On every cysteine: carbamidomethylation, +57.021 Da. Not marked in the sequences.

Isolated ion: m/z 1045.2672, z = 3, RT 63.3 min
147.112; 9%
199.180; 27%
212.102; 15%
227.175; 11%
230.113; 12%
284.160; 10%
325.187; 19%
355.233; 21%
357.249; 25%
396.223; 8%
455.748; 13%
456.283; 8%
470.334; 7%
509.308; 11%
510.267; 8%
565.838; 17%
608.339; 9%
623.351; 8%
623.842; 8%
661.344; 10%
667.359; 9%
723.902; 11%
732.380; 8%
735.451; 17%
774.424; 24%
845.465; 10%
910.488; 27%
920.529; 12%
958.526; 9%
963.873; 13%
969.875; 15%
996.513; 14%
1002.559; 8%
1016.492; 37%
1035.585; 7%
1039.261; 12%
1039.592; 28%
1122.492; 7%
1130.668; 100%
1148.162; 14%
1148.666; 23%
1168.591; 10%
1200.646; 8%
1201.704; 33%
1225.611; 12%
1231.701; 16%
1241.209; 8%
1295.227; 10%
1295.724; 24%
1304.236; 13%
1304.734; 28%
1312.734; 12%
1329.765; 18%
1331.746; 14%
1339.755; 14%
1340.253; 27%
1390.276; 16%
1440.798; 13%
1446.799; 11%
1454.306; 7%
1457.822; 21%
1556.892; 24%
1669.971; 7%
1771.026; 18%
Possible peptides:
1. IIQTAQTT[Dehydrated]PVQTVTIVQQAPLGQHQLPIK (confidence 45%)
2. IIQTAQT[Dehydrated]TPVQTVTIVQQAPLGQHQLPIK (confidence 40%)
The fragments leave the site open.
From protein: Forkhead box protein K2 (FOXK2, Q01167)
Organism: Homo sapiens
Measured neutral mass: 3132.780 Da
Peak labels (top candidate): 147.112 -> y1; 199.180 -> a2; 212.102 -> internal QT-H2O; 227.175 -> b2; 230.113 -> internal QT; 325.187 -> internal PVQ; 355.233 -> b3; 357.249 -> y3; 396.223 -> internal PLGQ; 456.283 -> b4; 470.334 -> y4; 509.308 -> b5-H2O; 565.838 -> y10(2+); 661.344 -> internal PLGQHQ; 735.451 -> y6; 920.529 -> y8; 969.875 -> y27(3+); 1035.585 -> b10; 1039.261 -> prec-H2O(3+); 1039.592 -> prec-NH3(3+); 1130.668 -> y10; 1148.162 -> y21(2+); 1148.666 -> y21(2+) isotope; 1201.704 -> y11; 1231.701 -> y23-NH3(2+); 1295.227 -> y24-H2O(2+); 1295.724 -> y24-NH3(2+); 1304.236 -> y24(2+); 1304.734 -> y24(2+) isotope; 1312.734 -> y12-NH3; 1329.765 -> y12; 1339.755 -> y25(2+); 1340.253 -> y25(2+) isotope; 1390.276 -> y26(2+); 1440.798 -> y13-NH3; 1446.799 -> b14-H2O; 1454.306 -> y27(2+); 1457.822 -> y13; 1556.892 -> y14; 1669.971 -> y15; 1771.026 -> y16

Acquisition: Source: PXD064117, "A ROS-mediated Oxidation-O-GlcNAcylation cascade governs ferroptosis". Species of origin: Homo sapiens. FOXK2 immunoprecipitates digested by S-Trap with trypsin/LysC; OGT gel bands in-gel trypsin digested, C8 ZipTip cleanup. nanoAcquity UPLC C18 nanoLC on Orbitrap Fusion Lumos; HCD-product-dependent EThcD for FOXK2, HCD for OGT. The sample: material: immunoprecipitated FOXK2 protein; extract: FOXK2 immunoprecipitation, S-Trap digest. The proteins underwent trypsin digestion. Recorded with HCD fragmentation (instrument: Orbitrap Fusion Lumos).